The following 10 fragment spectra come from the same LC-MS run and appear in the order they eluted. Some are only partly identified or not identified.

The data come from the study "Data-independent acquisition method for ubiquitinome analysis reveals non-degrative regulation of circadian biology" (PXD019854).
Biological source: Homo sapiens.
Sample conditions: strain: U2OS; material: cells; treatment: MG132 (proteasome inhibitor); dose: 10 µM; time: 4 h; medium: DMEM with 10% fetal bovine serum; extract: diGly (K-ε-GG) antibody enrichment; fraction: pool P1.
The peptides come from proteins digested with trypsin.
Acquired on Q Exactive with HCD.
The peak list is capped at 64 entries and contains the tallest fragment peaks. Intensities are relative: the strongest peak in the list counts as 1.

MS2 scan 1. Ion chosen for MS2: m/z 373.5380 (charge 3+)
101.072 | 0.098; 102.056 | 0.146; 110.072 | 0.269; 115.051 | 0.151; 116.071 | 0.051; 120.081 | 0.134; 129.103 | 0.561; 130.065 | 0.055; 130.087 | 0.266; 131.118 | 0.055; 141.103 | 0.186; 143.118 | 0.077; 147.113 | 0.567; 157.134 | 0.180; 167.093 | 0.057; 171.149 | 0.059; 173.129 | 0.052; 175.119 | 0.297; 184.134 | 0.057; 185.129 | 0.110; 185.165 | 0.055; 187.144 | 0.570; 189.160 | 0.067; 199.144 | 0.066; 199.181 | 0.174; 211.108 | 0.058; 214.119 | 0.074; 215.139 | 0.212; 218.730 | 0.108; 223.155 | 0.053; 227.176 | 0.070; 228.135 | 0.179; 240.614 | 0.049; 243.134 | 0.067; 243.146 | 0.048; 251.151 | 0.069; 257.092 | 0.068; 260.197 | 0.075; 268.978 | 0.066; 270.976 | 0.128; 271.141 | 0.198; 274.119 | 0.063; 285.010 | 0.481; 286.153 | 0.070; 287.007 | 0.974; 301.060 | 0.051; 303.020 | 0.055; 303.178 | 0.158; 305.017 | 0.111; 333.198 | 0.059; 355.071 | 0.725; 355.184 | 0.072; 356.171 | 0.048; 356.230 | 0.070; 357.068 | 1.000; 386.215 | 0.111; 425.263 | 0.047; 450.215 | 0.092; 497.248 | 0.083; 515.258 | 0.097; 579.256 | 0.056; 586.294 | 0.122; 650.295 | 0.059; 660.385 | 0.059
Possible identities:
1. LK[+114.0429]LAEM[+15.9949]QR, probability 90%
PTMs: a diglycine remnant of ubiquitin on K2 and oxidation on M6 | Calculated mass: 1117.5914 Da | Error: +0.7 ppm | Intensity explained: 13% | Stretches of unproven order: L1-K2
What each peak is: 101.072 = immonium Q, 102.056 = immonium E, 175.119 = y1, 286.153 = y2-NH3, 303.178 = y2, 356.230 = b2, 386.215 = y3-CH4SO, 450.215 = y3, 515.258 = y4-CH4SO, 579.256 = y4, 586.294 = y5-CH4SO, 650.295 = y5

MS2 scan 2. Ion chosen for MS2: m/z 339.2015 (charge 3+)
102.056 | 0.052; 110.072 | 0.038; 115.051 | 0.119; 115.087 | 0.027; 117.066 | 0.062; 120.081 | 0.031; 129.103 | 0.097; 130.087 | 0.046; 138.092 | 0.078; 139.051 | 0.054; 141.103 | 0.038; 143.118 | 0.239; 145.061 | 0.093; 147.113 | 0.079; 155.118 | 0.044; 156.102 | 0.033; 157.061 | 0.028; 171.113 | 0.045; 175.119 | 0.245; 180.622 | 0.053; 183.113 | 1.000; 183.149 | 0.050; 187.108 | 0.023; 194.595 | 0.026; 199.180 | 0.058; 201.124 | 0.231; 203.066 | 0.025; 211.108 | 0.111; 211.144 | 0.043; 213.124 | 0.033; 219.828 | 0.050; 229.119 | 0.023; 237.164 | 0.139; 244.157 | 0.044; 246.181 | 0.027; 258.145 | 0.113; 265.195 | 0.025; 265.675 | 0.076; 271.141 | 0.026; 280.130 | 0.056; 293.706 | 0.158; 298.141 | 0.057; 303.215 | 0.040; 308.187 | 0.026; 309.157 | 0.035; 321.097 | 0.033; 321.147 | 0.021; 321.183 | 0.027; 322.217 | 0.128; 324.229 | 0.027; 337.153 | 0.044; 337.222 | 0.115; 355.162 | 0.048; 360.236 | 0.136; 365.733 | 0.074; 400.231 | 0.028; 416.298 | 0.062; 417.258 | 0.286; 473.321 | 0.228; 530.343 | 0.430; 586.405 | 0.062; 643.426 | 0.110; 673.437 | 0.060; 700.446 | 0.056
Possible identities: none found

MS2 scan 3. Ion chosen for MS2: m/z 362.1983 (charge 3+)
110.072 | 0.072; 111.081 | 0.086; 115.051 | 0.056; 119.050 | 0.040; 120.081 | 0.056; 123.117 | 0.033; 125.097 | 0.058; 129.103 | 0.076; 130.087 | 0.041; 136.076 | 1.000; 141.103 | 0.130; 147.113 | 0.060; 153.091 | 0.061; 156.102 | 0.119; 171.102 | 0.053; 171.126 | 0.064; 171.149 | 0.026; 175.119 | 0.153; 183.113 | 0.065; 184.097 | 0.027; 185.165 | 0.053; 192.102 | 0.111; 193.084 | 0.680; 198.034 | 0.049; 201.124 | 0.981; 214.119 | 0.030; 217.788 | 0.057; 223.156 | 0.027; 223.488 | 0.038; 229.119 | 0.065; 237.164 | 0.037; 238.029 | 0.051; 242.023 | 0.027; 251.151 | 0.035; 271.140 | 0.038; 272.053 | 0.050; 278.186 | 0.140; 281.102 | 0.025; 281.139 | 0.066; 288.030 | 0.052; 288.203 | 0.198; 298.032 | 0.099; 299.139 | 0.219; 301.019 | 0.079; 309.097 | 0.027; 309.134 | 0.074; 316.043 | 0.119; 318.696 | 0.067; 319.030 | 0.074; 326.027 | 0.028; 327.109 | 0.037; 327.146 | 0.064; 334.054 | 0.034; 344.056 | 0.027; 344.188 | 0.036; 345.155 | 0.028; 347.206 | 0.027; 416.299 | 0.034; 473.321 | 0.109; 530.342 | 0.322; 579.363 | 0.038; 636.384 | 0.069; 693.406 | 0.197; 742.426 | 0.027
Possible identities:
1. DIYYK[+114.0429]IR, probability 80%
What each peak is: 136.076 = immonium Y, 175.119 = y1, 201.124 = a2, 229.119 = b2, 288.203 = y2, 347.206 = y4 2+, 530.342 = y3, 693.406 = y4

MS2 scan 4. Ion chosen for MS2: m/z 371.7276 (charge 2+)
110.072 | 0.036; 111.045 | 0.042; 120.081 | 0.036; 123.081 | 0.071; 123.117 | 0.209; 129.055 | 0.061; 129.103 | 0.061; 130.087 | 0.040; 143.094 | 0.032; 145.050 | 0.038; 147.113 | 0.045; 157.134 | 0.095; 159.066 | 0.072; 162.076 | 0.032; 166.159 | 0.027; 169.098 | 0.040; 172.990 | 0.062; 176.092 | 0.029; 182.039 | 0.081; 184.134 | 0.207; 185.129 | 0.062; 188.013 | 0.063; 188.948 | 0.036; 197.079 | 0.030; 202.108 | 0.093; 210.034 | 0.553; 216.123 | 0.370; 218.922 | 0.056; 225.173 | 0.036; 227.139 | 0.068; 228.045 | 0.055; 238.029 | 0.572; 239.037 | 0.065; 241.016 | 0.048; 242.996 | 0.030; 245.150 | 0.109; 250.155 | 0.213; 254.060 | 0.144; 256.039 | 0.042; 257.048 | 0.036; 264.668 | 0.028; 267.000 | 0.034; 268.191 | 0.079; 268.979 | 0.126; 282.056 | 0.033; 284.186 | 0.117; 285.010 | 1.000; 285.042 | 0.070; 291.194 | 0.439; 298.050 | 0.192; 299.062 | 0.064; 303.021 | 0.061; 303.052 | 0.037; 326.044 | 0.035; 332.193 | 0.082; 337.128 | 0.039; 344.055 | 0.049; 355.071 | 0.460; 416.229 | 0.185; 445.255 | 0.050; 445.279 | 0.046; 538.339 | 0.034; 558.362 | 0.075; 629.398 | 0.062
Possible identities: no reliable match

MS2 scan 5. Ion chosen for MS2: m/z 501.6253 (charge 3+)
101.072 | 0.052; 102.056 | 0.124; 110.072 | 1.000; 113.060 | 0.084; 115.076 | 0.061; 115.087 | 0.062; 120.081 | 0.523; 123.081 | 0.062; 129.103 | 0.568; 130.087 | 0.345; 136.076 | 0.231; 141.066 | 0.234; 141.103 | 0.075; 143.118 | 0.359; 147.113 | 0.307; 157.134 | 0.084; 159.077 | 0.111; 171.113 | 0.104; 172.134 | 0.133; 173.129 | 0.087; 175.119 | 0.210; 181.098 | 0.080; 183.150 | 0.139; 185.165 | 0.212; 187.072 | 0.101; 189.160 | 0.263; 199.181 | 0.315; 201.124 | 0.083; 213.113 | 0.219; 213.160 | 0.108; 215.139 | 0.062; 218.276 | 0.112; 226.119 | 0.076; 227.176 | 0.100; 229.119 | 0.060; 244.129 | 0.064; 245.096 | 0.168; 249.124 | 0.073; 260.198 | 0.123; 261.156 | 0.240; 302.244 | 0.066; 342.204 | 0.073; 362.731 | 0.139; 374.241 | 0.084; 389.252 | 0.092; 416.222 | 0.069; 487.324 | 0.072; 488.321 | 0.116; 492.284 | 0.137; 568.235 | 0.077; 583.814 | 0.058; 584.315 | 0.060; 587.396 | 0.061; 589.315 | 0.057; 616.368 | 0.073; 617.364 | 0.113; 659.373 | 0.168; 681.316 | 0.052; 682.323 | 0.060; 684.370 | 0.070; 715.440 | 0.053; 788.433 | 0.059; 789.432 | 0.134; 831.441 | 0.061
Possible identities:
1. LLK[+114.0429]TAM[+15.9949]VELINK, probability 95%
PTMs: a diglycine remnant of ubiquitin on K3 and oxidation on M6 | Calculated mass: 1501.8538 Da | Error: +0.2 ppm | Intensity explained: 26% | Stretches of unproven order: K3-M6
What each peak is: 102.056 = immonium E, 129.103 = y1-H2O, 130.087 = y1-NH3, 147.113 = y1, 199.181 = a2, 227.176 = b2, 244.129 = y2-NH3, 261.156 = y2, 374.241 = y3, 487.324 = y4, 616.368 = y5, 715.440 = y6, 788.433 = b6

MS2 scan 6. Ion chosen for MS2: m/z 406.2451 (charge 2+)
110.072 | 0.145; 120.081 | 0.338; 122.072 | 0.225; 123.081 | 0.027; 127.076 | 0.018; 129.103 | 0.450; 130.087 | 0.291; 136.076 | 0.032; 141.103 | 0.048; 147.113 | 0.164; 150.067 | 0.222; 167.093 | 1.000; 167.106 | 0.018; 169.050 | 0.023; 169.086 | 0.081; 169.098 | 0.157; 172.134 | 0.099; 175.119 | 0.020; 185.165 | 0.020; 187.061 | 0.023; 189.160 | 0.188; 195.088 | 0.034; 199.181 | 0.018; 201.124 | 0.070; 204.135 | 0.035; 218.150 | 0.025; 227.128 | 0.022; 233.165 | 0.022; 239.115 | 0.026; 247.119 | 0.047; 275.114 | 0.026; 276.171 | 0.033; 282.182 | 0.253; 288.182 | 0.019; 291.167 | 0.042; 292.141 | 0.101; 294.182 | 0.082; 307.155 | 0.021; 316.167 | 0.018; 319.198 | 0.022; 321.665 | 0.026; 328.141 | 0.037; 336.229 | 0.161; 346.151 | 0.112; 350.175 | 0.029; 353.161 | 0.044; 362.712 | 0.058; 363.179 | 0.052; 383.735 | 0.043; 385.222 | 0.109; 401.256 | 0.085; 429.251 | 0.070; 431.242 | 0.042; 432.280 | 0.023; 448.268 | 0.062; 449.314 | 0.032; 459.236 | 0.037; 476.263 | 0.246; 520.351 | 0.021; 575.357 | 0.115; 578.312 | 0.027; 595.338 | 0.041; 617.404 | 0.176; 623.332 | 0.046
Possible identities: none found

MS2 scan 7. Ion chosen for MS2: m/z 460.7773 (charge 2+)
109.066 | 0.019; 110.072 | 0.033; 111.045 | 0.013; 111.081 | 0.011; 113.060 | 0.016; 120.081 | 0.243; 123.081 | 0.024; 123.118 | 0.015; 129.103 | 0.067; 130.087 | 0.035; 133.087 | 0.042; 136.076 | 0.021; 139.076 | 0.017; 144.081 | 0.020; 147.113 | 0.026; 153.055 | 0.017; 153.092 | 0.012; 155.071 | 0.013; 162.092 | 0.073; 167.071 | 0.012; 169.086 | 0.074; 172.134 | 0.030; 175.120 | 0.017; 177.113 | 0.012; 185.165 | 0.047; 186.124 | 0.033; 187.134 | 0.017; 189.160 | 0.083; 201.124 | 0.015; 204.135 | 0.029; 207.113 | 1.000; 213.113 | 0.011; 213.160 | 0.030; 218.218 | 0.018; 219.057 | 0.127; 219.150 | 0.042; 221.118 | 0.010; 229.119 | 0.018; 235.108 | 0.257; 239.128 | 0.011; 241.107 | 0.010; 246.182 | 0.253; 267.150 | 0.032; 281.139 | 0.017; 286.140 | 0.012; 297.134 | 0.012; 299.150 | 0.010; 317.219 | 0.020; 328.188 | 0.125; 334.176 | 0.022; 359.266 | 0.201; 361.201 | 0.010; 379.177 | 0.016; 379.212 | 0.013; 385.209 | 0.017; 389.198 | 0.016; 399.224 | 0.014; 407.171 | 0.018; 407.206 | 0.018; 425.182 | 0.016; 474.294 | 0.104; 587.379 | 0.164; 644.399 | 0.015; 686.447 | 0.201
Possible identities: unassigned

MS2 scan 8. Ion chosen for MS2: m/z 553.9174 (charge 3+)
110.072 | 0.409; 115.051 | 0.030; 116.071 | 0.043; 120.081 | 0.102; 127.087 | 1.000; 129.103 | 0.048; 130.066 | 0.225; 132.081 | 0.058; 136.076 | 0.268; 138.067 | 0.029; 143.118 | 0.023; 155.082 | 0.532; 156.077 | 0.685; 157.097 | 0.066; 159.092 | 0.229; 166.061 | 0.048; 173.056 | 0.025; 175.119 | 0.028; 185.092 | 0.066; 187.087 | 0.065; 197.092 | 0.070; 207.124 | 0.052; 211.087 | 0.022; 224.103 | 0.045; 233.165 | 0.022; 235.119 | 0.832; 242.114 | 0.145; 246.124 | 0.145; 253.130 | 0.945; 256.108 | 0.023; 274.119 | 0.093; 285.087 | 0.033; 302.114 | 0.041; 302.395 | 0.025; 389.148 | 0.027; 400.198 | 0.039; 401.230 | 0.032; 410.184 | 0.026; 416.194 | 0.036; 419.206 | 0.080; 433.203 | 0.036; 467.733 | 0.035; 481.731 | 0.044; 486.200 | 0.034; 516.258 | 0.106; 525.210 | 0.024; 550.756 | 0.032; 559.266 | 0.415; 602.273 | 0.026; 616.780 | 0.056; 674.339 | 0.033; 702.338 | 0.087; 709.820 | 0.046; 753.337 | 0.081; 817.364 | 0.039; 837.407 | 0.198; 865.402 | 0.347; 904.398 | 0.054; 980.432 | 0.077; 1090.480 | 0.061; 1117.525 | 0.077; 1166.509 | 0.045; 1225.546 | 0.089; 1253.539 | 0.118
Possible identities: unidentified

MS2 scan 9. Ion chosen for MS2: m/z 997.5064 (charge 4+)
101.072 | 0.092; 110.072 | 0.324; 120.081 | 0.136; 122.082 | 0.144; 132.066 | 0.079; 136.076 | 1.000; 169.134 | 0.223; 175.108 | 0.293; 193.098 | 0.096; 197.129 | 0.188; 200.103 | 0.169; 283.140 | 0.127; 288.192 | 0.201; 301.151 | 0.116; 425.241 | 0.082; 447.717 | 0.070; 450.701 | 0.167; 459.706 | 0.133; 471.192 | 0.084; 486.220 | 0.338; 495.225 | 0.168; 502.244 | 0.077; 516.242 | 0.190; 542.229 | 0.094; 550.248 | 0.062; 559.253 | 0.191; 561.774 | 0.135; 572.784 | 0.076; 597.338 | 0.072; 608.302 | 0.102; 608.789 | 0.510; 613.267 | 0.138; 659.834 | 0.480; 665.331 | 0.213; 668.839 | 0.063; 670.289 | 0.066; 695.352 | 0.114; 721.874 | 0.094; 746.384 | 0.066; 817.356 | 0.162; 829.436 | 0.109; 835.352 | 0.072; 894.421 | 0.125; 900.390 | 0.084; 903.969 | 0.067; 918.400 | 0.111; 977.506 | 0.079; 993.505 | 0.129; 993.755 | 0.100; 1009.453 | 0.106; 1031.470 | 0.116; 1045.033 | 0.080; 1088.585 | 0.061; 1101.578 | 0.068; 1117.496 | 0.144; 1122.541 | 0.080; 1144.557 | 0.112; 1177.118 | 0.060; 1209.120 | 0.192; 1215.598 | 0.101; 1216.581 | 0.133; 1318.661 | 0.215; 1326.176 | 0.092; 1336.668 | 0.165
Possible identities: unidentified

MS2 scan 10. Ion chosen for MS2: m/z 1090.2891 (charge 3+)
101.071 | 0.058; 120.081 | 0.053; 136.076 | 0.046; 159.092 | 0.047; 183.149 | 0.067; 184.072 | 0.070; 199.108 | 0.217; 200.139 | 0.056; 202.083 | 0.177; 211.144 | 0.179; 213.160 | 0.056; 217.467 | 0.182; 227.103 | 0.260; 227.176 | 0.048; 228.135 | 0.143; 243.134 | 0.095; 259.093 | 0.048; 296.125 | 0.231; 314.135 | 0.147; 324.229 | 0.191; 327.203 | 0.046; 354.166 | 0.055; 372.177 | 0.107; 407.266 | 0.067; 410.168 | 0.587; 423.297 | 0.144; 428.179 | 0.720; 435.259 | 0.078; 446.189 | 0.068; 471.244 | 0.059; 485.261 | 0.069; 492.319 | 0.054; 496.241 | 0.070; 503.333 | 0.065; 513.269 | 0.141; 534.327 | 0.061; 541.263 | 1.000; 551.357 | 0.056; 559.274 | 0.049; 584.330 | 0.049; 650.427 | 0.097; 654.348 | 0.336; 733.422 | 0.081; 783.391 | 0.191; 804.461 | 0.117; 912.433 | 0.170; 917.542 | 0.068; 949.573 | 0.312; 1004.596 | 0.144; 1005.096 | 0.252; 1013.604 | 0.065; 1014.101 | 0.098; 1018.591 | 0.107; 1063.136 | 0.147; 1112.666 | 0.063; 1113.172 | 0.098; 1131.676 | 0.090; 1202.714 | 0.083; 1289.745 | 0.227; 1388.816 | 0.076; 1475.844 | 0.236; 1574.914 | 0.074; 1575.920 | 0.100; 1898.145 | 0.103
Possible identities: no confident match